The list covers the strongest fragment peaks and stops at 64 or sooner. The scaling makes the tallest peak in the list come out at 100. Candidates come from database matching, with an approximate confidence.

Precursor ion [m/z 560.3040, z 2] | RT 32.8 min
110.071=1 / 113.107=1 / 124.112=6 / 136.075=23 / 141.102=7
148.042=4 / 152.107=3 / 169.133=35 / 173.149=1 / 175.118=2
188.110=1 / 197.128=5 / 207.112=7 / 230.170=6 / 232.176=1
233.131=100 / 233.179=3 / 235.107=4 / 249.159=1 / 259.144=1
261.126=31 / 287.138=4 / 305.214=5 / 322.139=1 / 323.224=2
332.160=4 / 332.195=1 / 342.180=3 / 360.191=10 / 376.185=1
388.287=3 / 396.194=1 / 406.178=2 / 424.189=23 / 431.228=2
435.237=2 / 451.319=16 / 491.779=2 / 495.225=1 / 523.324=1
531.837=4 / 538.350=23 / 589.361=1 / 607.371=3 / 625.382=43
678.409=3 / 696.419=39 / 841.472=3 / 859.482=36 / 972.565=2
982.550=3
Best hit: M[Oxidation]IYASSK[TMTpro]
Probability correct: 99%
PTMs: oxidation on M1 and a TMTpro tag on K7 | Chemical formula: C43[13C]7H83N9[15N]2O15S | Theoretical neutral mass: 1118.5966 Da | Share of listed intensity explained: 79% | Backbone bonds with an ion: 6 of 6 | Measured neutral mass: 1118.593 Da
Peak assignments: 233.131: a2, 625.382: y3, 696.419: y4, 859.482: y5, 261.126: b2, 538.350: y2, 136.075: imm. Y, 424.189: b3, 451.319: y1, 360.191: b3-CH4SO, 207.112: int(YA-CO), 197.128: b2-CH4SO, 305.214: whole tag, 235.107: int(YA), 678.409: y4-H2O, 841.472: y5-H2O, 607.371: y3-H2O, 431.228: b4-CH4SO, 406.178: b3-H2O, 972.565: y6, 396.194: a3, 322.139: int(YAS), 495.225: b4

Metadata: This sample is of Homo sapiens origin. Protease used: trypsin. Which instrument and fragmentation? Orbitrap Exploris 480 and HCD.